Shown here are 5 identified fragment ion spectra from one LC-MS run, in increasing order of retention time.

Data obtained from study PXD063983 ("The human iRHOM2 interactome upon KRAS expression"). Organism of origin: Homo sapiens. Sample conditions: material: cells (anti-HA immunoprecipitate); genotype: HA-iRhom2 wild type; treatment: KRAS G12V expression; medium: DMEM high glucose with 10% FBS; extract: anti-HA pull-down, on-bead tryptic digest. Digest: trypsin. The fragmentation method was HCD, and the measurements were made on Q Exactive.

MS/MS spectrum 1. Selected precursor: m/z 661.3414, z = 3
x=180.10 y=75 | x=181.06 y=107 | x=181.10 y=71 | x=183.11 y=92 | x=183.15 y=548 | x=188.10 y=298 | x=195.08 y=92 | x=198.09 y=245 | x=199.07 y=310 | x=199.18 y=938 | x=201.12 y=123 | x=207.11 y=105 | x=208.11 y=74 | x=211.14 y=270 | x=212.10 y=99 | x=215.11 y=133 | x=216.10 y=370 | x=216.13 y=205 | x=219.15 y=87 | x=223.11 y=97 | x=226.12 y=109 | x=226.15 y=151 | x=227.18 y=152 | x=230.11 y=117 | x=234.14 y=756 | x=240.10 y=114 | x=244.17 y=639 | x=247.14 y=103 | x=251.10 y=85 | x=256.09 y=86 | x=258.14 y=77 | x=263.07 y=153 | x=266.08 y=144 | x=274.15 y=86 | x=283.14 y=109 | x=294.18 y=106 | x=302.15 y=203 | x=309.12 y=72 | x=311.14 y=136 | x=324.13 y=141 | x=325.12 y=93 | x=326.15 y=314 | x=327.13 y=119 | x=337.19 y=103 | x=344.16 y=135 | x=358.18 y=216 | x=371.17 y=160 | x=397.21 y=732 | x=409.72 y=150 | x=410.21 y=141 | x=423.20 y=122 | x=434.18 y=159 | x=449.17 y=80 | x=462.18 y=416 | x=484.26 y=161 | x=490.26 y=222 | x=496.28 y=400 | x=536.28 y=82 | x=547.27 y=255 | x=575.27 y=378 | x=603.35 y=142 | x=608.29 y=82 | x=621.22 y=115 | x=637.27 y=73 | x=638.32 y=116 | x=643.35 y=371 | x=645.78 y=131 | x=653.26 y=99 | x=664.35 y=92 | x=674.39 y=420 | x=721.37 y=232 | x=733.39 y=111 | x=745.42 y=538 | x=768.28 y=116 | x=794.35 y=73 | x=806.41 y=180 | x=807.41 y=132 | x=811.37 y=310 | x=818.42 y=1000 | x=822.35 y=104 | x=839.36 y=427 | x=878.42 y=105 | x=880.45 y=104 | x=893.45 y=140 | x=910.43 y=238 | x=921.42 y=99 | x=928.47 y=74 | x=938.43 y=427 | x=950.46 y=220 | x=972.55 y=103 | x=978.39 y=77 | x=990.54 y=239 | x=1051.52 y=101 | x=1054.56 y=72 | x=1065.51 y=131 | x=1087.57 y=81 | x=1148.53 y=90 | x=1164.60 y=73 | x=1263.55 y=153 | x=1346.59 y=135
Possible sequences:
1. LIGNESKGEHVPGFC[+57.0215]LPK [fairly high]
Formula: C88H140N24O26S | Matched intensity: 20%
Fragment annotation: {"y2": 244.17, "y5": 664.35, "y6": 721.37, "y7": 818.42, "y7^2+": 409.72, "y9": 1054.56, "y16^2+": 878.42, "b2": 227.18, "b9": 928.47, "b10": 1065.51, "b11": 1164.60, "b14^2+": 733.39, "y2-18": 226.15, "a2": 199.18}

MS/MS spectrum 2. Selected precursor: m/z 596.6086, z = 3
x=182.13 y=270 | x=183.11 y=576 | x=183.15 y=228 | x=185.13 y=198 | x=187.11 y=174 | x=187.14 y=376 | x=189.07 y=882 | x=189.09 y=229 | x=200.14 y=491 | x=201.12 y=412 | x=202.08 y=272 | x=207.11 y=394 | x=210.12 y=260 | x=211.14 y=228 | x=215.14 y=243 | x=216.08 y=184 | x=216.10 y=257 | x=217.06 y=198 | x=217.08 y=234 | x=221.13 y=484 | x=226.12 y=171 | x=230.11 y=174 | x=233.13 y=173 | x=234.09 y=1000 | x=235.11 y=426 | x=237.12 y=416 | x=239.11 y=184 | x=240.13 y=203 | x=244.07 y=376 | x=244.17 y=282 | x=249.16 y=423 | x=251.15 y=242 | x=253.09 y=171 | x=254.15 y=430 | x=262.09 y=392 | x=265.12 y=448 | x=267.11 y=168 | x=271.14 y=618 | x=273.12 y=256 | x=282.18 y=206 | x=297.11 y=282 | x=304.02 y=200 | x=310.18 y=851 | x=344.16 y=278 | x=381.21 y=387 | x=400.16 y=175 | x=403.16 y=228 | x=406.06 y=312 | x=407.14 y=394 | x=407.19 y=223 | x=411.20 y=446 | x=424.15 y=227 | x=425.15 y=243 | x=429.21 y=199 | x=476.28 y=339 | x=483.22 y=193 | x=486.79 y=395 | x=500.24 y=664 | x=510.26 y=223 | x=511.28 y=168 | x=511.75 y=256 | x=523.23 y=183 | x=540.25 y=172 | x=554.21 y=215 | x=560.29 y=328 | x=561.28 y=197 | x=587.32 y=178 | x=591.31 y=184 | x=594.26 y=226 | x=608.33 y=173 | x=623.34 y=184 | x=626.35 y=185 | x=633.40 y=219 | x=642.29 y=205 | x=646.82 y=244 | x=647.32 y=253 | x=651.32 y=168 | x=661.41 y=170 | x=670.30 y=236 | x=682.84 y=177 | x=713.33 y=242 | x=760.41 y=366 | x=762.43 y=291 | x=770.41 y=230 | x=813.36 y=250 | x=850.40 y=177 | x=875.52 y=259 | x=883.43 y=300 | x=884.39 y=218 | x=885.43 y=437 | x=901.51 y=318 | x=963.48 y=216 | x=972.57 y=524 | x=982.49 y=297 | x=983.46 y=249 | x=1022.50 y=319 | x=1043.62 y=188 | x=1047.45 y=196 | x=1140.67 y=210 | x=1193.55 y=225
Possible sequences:
1. C[+57.0215]TYAVGNHDFIEAYK [high]
Formula: C80H114N20O25S | Matched intensity: 20%
Fragment annotation: {"y2": 310.18, "y3": 381.21, "y4": 510.26, "y5": 623.34, "y6": 770.41, "y7": 885.43, "y8": 1022.50, "y8^2+": 511.75, "y10": 1193.55, "y11^2+": 646.82, "b2": 262.09, "b3": 425.15, "b2-18": 244.07, "b3-18": 407.14, "a2": 234.09, "y11^2+ isotope": 647.32}

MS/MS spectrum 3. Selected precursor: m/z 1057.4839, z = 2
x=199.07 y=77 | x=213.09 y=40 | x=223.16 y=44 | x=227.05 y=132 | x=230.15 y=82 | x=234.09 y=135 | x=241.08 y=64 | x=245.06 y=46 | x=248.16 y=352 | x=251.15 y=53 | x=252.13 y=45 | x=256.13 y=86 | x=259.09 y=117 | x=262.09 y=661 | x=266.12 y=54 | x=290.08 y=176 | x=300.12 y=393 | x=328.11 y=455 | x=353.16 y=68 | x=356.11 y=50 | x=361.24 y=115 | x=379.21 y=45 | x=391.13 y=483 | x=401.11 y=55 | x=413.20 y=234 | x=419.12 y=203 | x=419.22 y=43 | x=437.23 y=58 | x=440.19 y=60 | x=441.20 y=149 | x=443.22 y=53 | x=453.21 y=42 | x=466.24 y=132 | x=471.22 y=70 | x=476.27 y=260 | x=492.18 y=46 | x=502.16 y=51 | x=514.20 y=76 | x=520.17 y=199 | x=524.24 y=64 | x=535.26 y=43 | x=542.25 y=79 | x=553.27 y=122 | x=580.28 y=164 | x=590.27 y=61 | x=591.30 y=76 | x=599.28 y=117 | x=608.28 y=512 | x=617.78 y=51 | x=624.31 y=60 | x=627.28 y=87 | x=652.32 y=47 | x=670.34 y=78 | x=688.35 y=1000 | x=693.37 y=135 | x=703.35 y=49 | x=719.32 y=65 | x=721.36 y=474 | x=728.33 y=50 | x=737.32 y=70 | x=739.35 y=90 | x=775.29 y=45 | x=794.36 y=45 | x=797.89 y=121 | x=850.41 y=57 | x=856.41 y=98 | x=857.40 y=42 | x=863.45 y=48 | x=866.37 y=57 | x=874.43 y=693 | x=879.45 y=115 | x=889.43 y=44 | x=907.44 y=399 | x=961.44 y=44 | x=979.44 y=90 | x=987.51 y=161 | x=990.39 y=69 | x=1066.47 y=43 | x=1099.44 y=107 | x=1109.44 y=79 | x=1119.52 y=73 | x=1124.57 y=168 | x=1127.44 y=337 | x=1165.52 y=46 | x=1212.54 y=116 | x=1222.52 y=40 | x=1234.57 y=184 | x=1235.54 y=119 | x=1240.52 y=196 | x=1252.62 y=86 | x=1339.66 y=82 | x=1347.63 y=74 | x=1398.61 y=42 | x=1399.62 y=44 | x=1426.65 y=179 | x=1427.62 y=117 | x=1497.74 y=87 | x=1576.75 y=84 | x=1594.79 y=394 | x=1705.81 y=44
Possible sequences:
1. TC[+57.0215]EEPASSGAHIWPDDITK [high]
Formula: C90H136N24O33S | Matched intensity: 60%
Fragment annotation: {"y2": 248.16, "y3": 361.24, "y4": 476.27, "y5": 591.30, "y6": 688.35, "y7": 874.43, "y8": 987.51, "y9": 1124.57, "y11": 1252.62, "y12": 1339.66, "y12^2+": 670.34, "y14": 1497.74, "y15": 1594.79, "y15^2+": 797.89, "b2": 262.09, "b3": 391.13, "b4": 520.17, "b7": 775.29, "b10": 990.39, "b11": 1127.44, "b12": 1240.52, "y2-18": 230.15, "y7-18": 856.41, "y7-17": 857.40, "y15-18": 1576.75, "y16-18": 1705.81, "b4-18": 502.16, "b11-18": 1109.44, "b12-18": 1222.52, "a2": 234.09, "a4": 492.18, "a11": 1099.44, "internal PD": 213.09, "internal HI-28": 223.16, "internal EE-18": 241.08, "internal HI": 251.15, "internal PAS": 256.13, "internal EE": 259.09, "internal GAH": 266.12, "internal C[+57.0215]E": 290.08, "internal PDD": 328.11, "internal SGAH": 353.16, "internal GAHI": 379.21, "internal C[+57.0215]EE-18": 401.11, "internal C[+57.0215]EE": 419.12, "internal HIW": 437.23, "internal PDDI": 441.20, "internal PASSGA": 471.22, "internal WPDD": 514.20, "internal PDDIT": 542.25}

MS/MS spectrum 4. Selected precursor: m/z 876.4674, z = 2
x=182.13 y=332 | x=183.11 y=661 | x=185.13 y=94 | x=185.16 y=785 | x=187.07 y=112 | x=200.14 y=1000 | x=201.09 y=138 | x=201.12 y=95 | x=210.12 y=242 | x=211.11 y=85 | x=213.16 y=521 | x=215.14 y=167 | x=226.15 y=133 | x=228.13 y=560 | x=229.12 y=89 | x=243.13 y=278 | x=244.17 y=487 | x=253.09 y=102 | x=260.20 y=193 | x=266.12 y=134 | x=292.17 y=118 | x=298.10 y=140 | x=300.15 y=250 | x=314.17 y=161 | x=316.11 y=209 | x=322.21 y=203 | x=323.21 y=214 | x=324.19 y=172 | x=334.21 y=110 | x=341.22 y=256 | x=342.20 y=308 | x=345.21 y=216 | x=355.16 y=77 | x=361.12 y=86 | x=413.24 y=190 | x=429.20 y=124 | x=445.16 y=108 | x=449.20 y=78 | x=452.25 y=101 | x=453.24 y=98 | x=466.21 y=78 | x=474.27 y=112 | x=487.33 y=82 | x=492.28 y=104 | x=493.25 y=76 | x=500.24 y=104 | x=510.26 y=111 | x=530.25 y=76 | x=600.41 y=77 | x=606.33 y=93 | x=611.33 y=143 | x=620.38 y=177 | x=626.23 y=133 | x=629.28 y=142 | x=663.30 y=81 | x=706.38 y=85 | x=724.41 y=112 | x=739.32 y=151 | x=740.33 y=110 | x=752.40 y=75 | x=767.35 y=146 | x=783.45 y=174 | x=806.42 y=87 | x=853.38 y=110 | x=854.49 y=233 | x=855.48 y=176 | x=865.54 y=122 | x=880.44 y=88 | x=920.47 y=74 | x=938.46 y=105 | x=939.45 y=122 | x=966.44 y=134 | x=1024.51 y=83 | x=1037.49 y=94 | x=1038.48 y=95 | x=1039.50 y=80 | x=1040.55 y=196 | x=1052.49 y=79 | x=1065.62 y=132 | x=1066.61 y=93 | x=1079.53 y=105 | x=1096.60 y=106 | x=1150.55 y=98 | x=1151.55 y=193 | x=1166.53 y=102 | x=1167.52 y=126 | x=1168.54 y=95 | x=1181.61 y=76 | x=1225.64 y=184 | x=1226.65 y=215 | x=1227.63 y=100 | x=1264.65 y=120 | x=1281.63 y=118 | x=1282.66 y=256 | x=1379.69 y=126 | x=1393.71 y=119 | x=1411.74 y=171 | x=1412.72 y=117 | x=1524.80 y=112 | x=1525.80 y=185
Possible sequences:
1. QVLEGEEIAYKFTPK [high]
Formula: C81H126N18O25 | Matched intensity: 45%
Fragment annotation: {"y2": 244.17, "y3": 345.21, "y4": 492.28, "y5": 620.38, "y6": 783.45, "y7": 854.49, "y9": 1096.60, "y10": 1225.64, "y11": 1282.66, "y12": 1411.74, "y13": 1524.80, "b2": 228.13, "b3": 341.22, "y2-18": 226.15, "y4-18": 474.27, "y11-18": 1264.65, "y12-18": 1393.71, "b2-18": 210.12, "b2-17": 211.11, "b3-18": 323.21, "b3-17": 324.19, "b4-18": 452.25, "b4-17": 453.24, "b5-17": 510.26, "b7-18": 767.35, "b8-18": 880.44, "a2": 200.14, "internal EGE-18": 298.10, "internal LEG": 300.15, "internal EIA": 314.17, "internal EGE": 316.11, "internal VLE": 342.20, "internal LEGE": 429.20, "internal EGEE": 445.16, "y10 isotope": 1226.65, "y13 isotope": 1525.80}

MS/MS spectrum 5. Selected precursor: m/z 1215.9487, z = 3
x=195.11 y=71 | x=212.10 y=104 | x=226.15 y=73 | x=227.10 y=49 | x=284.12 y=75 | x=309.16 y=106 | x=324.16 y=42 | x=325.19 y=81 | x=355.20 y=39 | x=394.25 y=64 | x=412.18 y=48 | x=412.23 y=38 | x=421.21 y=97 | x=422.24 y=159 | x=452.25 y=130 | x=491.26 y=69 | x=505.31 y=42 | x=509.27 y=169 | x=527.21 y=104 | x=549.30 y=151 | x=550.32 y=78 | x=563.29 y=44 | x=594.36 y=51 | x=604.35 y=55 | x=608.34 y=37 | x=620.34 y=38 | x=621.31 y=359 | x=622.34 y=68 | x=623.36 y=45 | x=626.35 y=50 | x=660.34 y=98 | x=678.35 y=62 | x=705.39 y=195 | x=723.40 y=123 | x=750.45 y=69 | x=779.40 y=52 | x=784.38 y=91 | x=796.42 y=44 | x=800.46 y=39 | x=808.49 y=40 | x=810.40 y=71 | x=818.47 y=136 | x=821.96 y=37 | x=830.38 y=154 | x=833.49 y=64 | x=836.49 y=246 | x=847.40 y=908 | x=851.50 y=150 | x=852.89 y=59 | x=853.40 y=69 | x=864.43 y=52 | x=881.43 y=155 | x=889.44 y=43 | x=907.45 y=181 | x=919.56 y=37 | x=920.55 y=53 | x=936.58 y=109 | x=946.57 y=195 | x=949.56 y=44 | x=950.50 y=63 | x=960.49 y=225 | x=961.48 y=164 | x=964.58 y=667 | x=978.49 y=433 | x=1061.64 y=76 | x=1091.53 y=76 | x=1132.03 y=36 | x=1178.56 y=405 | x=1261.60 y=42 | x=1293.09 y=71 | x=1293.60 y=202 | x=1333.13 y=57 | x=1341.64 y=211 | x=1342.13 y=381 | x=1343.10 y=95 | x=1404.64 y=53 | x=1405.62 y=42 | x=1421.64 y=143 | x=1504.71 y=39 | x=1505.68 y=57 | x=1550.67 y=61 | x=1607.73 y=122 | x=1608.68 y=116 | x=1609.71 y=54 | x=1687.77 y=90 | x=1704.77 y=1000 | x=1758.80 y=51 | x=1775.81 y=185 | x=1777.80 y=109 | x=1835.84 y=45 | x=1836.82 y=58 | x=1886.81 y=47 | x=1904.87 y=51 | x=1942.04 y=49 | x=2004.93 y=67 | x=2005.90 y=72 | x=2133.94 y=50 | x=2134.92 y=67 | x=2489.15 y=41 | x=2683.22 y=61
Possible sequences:
1. KPPNLSITIPPPEKETQAPGEQDSMLPEGFQNR [high]
Formula: C159H253N43O53S | Matched intensity: 67%
Fragment annotation: {"y5": 621.31, "y7": 847.40, "y8": 960.49, "y9": 1091.53, "y10": 1178.56, "y11": 1293.60, "y12": 1421.64, "y13": 1550.67, "y14": 1607.73, "y15": 1704.77, "y15^2+": 852.89, "y16": 1775.81, "y18": 2004.93, "y19": 2133.94, "y23^2+": 1293.09, "y24^2+": 1341.64, "b2": 226.15, "b7": 750.45, "b8": 851.50, "b9": 964.58, "b10": 1061.64, "b18": 1942.04, "y7-17": 830.38, "y12-17": 1404.64, "y15-17": 1687.77, "y16-17": 1758.80, "y17-17": 1886.81, "y24-17^2+": 1333.13, "b6-17": 620.34, "b8-18": 833.49, "b9-18": 946.57, "a9": 936.58, "internal PP": 195.11, "internal PN": 212.10, "internal PE": 227.10, "internal PGE": 284.12, "internal PPN": 309.16, "internal PPE": 324.16, "internal PNL": 325.19, "internal PEK": 355.20, "internal PGEQ": 412.18, "internal PPPE": 421.21, "internal PPNL": 422.24, "internal PPEK": 452.25, "internal PPNLS": 509.27, "internal PGEQD": 527.21, "internal PPPEK": 549.30, "internal PNLSIT": 626.35, "internal PPPEKE": 678.35, "y15^2+ isotope": 853.40, "y24^2+ isotope": 1342.13}